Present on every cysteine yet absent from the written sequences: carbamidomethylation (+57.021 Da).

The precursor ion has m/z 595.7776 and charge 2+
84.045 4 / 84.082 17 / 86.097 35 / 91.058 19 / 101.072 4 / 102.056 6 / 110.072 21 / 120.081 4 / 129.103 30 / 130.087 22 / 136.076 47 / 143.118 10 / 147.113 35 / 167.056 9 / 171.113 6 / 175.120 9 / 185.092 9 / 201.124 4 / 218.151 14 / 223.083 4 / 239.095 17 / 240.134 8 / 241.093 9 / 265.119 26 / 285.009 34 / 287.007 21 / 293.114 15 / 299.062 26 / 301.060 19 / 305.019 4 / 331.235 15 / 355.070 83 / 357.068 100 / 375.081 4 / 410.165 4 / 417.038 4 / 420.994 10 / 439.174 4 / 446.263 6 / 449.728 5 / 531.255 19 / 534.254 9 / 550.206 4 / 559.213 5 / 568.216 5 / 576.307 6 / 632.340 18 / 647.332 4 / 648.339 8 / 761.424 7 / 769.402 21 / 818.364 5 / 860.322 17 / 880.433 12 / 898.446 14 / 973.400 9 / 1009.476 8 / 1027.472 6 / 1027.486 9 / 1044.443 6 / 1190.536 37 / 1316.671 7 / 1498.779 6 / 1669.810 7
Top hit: YEEHWDLAK
How sure: high
Not ruled out: none
Modified residues: none
Molecular formula: C55H75N13O17
Calculated mass: 1189.5404 Da
Precursor error: +0.2 ppm
Explained intensity: 44%
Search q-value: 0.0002
Stretches of unproven order: none
Peak annotations: 147.113 is y1+; 218.151 is y2+; 331.235 is y3+; 446.263 is y4+; 632.340 is y5+; 769.402 is y6+; 898.446 is y7+; 449.728 is y7++; 1027.486 is y8+; 293.114 is b2+; 559.213 is b4+; 860.322 is b6+; 973.400 is b7+; 1044.443 is b8+; 129.103 is y1-H2O+; 130.087 is y1-NH3+; 201.124 is y2-NH3+; 880.433 is y7-H2O+; 1009.476 is y8-H2O+; 265.119 is a2+; 439.174 is int. HWD; 568.216 is int. EHWD; 84.045 is immonium E-H2O; 84.082 is immonium K-NH3; 86.097 is immonium L/I; 102.056 is immonium E; 110.072 is immonium H; 136.076 is immonium Y

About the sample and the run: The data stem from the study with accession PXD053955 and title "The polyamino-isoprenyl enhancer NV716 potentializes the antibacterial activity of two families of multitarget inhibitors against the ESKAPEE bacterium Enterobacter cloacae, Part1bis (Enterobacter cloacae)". The sample under study is from Enterobacter cloacae. Recorded for this sample: strain: ATCC 23355; material: cell lysate; extract: streptavidin enrichment of click-labelled proteins. Digested with trypsin. Acquisition was done on Q Exactive Plus. Note that fragments of known charge are reported as if singly charged.